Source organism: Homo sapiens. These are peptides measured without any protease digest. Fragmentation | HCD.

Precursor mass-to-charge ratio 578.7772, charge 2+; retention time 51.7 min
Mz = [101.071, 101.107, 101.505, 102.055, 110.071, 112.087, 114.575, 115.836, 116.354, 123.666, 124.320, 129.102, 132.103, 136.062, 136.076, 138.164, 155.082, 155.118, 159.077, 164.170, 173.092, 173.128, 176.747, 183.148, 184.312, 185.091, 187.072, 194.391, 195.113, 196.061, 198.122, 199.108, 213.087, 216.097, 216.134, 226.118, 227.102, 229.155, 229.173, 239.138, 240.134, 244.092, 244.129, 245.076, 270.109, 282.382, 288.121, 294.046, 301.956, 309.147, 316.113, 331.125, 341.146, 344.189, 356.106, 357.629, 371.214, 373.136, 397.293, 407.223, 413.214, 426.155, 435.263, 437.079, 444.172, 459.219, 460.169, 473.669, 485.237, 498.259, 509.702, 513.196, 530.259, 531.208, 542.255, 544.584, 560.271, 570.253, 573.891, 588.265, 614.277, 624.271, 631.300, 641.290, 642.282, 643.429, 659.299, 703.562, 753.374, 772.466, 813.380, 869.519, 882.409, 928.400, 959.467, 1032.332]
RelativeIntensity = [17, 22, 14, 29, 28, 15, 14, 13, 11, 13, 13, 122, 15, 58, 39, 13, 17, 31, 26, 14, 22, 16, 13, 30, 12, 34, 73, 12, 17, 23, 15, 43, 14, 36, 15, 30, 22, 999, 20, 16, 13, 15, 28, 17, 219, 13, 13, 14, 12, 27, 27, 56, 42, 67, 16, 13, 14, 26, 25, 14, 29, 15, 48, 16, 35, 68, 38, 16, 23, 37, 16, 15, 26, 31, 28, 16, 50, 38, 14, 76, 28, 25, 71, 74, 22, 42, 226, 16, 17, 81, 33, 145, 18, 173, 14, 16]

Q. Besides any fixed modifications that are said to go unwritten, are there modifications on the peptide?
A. Negative.

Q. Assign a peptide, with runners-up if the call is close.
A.
1. KSQDEAPGDPI (confidence 99%)

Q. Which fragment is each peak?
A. {"imm. Q": 101.071, "a1": 101.107, "imm. E": 102.055, "y1": 132.103, "PG internal": 155.082, "DP-CO internal": 185.091, "b2-H2O": 198.122, "b2-NH3": 199.108, "DP internal": 213.087, "SQ internal": 216.097, "b2": 216.134, "APG internal": 226.118, "y2": 229.155, "QD internal": 244.092, "DE internal": 245.076, "PGD internal": 270.109, "DEA internal": 316.113, "SQD internal": 331.125, "APGD internal": 341.146, "b3": 344.189, "QDE internal": 373.136, "QDEA internal": 444.172, "b4": 459.219, "SQDE internal": 460.169, "y5": 498.259, "a5": 560.271, "b5-H2O": 570.253, "b5": 588.265, "a6": 631.300, "b6-H2O": 641.290, "b6-NH3": 642.282, "b6": 659.299, "b8": 813.380, "b9": 928.400}

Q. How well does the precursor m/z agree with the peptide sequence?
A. Error -0.8 ppm vs. calculated m/z 578.7777.

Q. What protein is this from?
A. Fermitin family homolog 3 (FERMT3, Q86UX7), residues 389 to 399.

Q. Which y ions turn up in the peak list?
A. y1, y2 and y5.